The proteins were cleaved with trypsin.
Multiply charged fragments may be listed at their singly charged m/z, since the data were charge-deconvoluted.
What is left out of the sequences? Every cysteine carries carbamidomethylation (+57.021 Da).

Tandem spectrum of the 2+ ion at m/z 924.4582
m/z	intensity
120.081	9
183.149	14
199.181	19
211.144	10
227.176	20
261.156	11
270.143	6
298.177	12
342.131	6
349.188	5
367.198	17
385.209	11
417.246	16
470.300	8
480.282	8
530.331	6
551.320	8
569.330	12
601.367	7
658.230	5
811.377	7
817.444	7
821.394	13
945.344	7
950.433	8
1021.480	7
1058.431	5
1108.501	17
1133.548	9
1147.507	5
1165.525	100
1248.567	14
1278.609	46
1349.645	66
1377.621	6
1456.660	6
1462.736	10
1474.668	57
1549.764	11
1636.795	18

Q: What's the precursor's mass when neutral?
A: 1846.902 Da, which is the difference m/z − 1.00728 multiplied by 2.

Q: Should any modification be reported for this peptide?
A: No, there is none to report.

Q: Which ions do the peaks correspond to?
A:
y14	1474.668
b2	227.176
a2	199.181
y4	417.246
y12	1248.567
y2	261.156
y11	1133.548
imm F	120.081
y8	817.444
y6	601.367
y15++	811.377
y13	1377.621
y14-H2O	1456.660
internal PED	342.131
y5	530.331
internal PEDSND	658.230

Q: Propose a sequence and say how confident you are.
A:
1. LLFPEDSNDSEAIGVNK 99%